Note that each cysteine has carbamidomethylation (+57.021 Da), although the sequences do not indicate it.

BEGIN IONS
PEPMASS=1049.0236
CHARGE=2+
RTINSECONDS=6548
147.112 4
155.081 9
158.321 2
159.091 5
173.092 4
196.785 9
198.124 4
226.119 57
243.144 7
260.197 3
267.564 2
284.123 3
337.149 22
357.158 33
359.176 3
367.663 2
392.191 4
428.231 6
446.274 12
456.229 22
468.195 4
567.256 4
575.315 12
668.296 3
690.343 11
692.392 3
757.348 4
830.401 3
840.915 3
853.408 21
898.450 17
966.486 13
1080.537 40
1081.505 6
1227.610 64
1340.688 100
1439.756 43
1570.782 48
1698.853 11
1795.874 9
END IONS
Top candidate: ATEPQMVLFNLYDEWLK, probability 99%
Modifications: none; Calculated mass: 2096.0289 Da; Mass error: +1.8 ppm; Bonds covered: 15 of 16; Neutral mass: 2096.033 Da; Residues the ladder does not order: A1-T2
Marked peaks: {"147.112": "y1", "155.081": "b2-H2O", "159.091": "immonium W", "173.092": "b2", "198.124": "internal-PQ-CO", "226.119": "internal-PQ", "260.197": "y2", "284.123": "b3-H2O", "357.158": "internal-PQM", "359.176": "internal-QMV", "446.274": "y3", "456.229": "internal-PQMV", "575.315": "y4", "690.343": "y5", "757.348": "b7", "840.915": "y13-H2O^2", "853.408": "y6", "898.450": "y14^2", "966.486": "y7", "1080.537": "y8", "1227.610": "y9", "1340.688": "y10", "1439.756": "y11", "1570.782": "y12", "1698.853": "y13", "1795.874": "y14"}

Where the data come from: Organism of origin: Sordaria macrospora. Experimental condition: strain: R19027 (wild type); genotype: wild type; genome: PRJNA391581; material: mycelium; time: 7 days; medium: BMM liquid medium; method: trypsin digestion, pH 8. Digest: trypsin.